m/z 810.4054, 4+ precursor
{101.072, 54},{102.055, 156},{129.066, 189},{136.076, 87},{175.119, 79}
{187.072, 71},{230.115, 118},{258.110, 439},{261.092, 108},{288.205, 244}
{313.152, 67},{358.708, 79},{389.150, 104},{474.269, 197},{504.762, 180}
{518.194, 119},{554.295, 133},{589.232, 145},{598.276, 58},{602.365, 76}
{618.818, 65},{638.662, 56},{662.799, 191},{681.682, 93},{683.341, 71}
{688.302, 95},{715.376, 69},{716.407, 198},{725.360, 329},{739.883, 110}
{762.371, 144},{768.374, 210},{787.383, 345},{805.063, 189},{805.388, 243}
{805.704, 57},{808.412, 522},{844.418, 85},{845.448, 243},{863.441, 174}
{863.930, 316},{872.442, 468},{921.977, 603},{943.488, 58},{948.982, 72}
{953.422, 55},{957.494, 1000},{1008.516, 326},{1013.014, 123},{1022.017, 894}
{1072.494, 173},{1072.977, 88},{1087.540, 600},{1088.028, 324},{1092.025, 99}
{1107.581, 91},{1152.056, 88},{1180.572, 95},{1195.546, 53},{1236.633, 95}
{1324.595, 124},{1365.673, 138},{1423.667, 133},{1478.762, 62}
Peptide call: TQISLEDAHKVDPNYQLDDIVENEVTPR
Probability correct: 90%
Chemical formula: C139H220N38O51
Monoisotopic mass: 3237.5790 Da
Error: +4.2 ppm
Backbone bonds with an ion: 7 of 27
Organism: Acididesulfobacillus acetoxydans
Measured neutral mass: 3237.592 Da
Assignments:
- b7, 787.383
- immonium E, 102.055
- b2, 230.115
- b19^2, 1092.025
- immonium Y, 136.076
- y7, 844.418
- y1, 175.119
- y6, 715.376
- y8, 943.488
- immonium Q, 101.072
Likely interfering peptide: AGEMEAVQHLEEVYENKGEIR (3+), giving b2 129.066, b3 258.110, y2 288.205, b4 389.150, y4 474.269, b5 518.194, b6 589.232, y5 602.365, b7 688.302, y6 716.407, y7 845.448, b9 953.422, y8 1008.516, y9 1107.581, b11 1195.546, y10 1236.633, b12 1324.595, y11 1365.673, b13 1423.667, y12 1478.762

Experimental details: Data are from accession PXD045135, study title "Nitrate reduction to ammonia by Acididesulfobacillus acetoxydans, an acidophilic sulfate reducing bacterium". Taxonomy: Acididesulfobacillus acetoxydans. Sample conditions: strain: DSM 29876; material: cells; medium: anoxic basal medium with glycerol and yeast extract; time: mid-exponential phase; treatment: nitrate as electron acceptor (20 mM nitrate). Digest: trypsin. Measured on Orbitrap Exploris 480 (HCD).